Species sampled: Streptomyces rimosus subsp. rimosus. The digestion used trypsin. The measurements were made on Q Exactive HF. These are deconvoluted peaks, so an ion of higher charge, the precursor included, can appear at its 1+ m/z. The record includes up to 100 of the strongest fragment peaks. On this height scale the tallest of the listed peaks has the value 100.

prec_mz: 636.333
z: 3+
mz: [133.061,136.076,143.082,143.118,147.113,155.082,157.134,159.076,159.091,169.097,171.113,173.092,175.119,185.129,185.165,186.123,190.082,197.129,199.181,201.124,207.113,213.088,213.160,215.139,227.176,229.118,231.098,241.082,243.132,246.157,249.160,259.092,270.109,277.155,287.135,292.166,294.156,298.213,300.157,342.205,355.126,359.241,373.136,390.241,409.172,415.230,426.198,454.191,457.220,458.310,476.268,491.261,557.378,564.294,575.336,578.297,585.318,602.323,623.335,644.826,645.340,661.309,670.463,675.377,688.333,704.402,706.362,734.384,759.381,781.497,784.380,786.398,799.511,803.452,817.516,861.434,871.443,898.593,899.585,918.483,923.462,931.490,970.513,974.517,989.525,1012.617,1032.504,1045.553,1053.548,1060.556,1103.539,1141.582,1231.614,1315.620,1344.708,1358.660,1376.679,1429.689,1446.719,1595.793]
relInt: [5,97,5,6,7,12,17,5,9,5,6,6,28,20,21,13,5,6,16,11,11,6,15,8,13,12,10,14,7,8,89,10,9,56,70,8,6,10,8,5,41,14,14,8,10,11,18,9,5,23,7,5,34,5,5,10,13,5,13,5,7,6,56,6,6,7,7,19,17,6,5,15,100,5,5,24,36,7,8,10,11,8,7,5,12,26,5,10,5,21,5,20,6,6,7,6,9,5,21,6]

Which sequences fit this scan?
YLLAASFGNVHGVYKPGN
Match confidence: 99%
Could also be: n/a

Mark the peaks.
136.076 is Y immonium | 249.160 is a2 | 287.135 is y3 | 277.155 is b2 | 871.443 is y8 | 1446.719 is y14 | 1141.582 is y11 | 734.384 is y7 | 759.381 is y15++ | 415.230 is y4 | 578.297 is y5 | 298.213 is int. LLA | 270.109 is y3-NH3 | 390.241 is b3 | 970.513 is y9 | 294.156 is int. VHG | 1358.660 is y13-NH3 | 457.220 is int. HGVY | 190.082 is y2 | 1429.689 is y14-NH3 | 644.826 is y12++ | 133.061 is y1

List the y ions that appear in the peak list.
y1, y2, y3, y4, y5, y7, y8, y9, y11, y12, y14 and y15.

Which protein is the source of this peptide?
Fructose-bisphosphate aldolase (fba2, A0ABY3Z4Z8), residues 202 to 219.

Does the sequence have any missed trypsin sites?
Zero.